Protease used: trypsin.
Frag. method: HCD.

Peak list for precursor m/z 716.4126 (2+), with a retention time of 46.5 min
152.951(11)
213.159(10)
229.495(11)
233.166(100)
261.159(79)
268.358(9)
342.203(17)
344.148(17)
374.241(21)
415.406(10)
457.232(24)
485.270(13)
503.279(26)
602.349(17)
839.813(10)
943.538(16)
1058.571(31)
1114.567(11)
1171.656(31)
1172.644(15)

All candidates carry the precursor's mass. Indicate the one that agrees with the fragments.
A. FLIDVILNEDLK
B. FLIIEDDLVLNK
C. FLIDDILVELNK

C fits best. The matched b and y ions number 5 for A, 4 for B and 7 for C.

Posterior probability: 99%
Assigned peaks: int(LV) = 213.159 | a2 = 233.166 | b2 = 261.159 | int(LID) = 342.203 | b3 = 374.241 | y4-H2O = 485.270 | y4 = 503.279 | y5 = 602.349 | y8 = 943.538 | b9 = 1058.571 | b10 = 1171.656